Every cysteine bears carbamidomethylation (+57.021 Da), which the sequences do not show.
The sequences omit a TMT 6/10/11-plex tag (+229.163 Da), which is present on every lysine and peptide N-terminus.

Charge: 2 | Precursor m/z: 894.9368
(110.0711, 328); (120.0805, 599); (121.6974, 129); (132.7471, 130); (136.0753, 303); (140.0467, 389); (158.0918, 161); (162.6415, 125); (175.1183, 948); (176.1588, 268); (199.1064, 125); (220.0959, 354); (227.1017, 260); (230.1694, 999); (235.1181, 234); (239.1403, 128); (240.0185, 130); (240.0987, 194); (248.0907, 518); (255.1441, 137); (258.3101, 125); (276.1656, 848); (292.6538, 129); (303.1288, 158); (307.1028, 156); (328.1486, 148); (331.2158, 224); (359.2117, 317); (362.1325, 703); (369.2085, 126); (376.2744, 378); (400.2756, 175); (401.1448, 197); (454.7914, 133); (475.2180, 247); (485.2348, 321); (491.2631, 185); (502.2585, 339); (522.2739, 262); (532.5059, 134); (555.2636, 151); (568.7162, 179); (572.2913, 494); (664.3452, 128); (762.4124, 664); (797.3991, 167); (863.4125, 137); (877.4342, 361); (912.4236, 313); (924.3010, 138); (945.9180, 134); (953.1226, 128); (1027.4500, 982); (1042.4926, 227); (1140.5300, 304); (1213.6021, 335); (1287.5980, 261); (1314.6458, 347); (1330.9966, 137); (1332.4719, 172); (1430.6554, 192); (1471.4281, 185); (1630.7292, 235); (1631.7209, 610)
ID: EYFQDDLFPETR
Confidence in the match: 99%
Could also be: n/a
Modifications: only the fixed ones; Molecular formula: C79[13C]4H118N17[15N]O26; Calculated monoisotopic mass: 1787.8569 Da; Precursor mass error: +1.2 ppm; Intensity explained: 50%; Protein: Coronin (NEMVEDRAFT_v1g157985, A7RFP3); Residues: 825-836; Measured neutral mass: 1787.859 Da
Peak identities: 120.0805 = immonium F | 136.0753 = immonium Y | 158.0918 = y1-NH3 | 175.1183 = y1 | 199.1064 = internal PE-CO | 227.1017 = internal PE | 230.1694 = tag ion | 276.1656 = y2 | 328.1486 = internal PET | 331.2158 = a1 | 359.2117 = b1 | 475.2180 = internal FPET | 485.2348 = y4-NH3 | 502.2585 = y4 | 522.2739 = b2 | 762.4124 = y6 | 797.3991 = b4 | 877.4342 = y7 | 912.4236 = b5 | 1027.4500 = b6 | 1140.5300 = b7 | 1287.5980 = b8 | 1430.6554 = y11

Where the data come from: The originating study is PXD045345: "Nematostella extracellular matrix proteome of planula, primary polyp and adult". Taxonomy: Nematostella vectensis. Conditions of this sample: material: decellularized mesoglea (extracellular matrix). Peptides were produced with trypsin as the protease. Instrument: Q Exactive.